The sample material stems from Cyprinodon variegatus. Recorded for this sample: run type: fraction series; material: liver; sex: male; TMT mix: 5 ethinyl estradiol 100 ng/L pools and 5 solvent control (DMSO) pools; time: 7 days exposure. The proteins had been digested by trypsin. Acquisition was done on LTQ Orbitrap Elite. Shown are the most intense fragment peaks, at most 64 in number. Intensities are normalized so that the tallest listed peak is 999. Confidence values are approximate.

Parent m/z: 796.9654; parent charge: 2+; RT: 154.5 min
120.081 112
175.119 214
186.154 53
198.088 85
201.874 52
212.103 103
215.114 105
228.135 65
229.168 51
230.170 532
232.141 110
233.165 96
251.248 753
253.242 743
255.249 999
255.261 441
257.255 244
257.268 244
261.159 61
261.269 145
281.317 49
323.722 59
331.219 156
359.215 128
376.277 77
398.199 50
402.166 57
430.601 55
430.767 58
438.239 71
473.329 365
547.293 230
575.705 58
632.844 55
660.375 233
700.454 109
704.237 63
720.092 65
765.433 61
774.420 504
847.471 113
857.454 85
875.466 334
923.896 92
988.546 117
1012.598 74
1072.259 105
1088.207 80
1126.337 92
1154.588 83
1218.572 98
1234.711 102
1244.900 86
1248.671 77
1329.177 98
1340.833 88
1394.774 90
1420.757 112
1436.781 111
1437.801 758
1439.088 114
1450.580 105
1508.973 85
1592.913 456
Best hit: (+229.16)-ESTLNTLLFIGR
Assignment confidence: 0.99
Modified residues: a TMT 6/10/11-plex tag on the N-terminus
Chemical formula: C69[13C]4H122N17[15N]O21
Monoisotopic mass: 1591.9136 Da
Precursor mass error: +1.6 ppm
Share of listed intensity explained: 31%
Bonds covered: 8 of 11
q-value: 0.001
Source protein: Antithrombin-III (A0A3Q2DH05)
Protein positions: 440-451
Taxon: Cyprinodon variegatus
Order not fixed by the main ion series: S2-T3, L8-I10
Identified fragments:
120.081 112 immonium F
175.119 214 y1
186.154 53 ?
198.088 85 ?
201.874 52 ?
212.103 103 ?
215.114 105 y2-NH3
228.135 65 ?
229.168 51 ?
230.170 532 cleaved tag
232.141 110 y2
233.165 96 ?
251.248 753 ?
253.242 743 ?
255.249 999 ?
255.261 441 ?
257.255 244 ?
257.268 244 ?
261.159 61 ?
261.269 145 ?
281.317 49 ?
323.722 59 ?
331.219 156 a1
359.215 128 b1
376.277 77 ?
398.199 50 ?
402.166 57 ?
430.601 55 ?
430.767 58 ?
438.239 71 ?
473.329 365 ?
547.293 230 b3
575.705 58 ?
632.844 55 ?
660.375 233 b4
700.454 109 ?
704.237 63 ?
720.092 65 ?
765.433 61 ?
774.420 504 b5
847.471 113 a6
857.454 85 b6-H2O
875.466 334 b6
923.896 92 ?
988.546 117 b7
1012.598 74 ?
1072.259 105 ?
1088.207 80 ?
1126.337 92 ?
1154.588 83 ?
1218.572 98 ?
1234.711 102 y11
1244.900 86 ?
1248.671 77 ?
1329.177 98 ?
1340.833 88 ?
1394.774 90 ?
1420.757 112 ?
1436.781 111 ?
1437.801 758 ?
1439.088 114 ?
1450.580 105 ?
1508.973 85 ?
1592.913 456 precursor